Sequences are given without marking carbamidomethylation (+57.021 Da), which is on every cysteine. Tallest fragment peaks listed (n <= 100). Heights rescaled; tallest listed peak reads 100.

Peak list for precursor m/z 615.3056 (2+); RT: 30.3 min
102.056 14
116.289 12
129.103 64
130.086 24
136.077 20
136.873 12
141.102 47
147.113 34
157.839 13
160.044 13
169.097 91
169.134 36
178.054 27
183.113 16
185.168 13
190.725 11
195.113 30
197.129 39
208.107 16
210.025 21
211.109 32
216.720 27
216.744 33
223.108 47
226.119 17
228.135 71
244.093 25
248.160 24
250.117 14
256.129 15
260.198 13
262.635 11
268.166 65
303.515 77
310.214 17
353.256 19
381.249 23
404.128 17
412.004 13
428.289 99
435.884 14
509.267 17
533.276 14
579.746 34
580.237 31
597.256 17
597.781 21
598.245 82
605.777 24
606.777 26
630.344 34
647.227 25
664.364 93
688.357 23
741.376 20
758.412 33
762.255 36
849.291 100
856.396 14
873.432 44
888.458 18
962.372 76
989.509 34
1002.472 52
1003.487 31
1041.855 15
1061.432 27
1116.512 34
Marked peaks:
y1+ +K 147.113
y2+ +L 260.198
y4+ +PA 428.289
y6+ +SD 630.344
y7+ +Q 758.412
y8+ +D 873.432
y9+ +E 1002.472
y10+ +N 1116.512
b2+ +IN 228.135
y1-H2O+ 129.103
y1-NH3+ 130.086
y7-NH3+ 741.376
y8-NH3+ 856.396
b2-NH3+ 211.109
Imm-E 102.056
Likeliest peptide: INEDQSDPALK [near certain, 99%]
Modified residues: none | Chemical formula: C51H84N14O21 | Mass error: +2.5 ppm | Matched intensity: 26% | Bond coverage: 8 of 10 | From protein: Penicillin-binding transpeptidase domain-containing protein (KB449_04740, A0ABT6TBN9) | Precursor neutral mass: 1228.597 Da

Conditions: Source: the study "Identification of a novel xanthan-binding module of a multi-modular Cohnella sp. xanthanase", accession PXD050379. Material from Cohnella sp. was analysed. Conditions of this sample: strain: 56 VKM B-36720; genome: JAZDQE000000000; material: culture supernatant (secretome); extract: in-gel tryptic digest. Digested with trypsin. The instrument was Q Exactive HF, and the fragmentation method was HCD.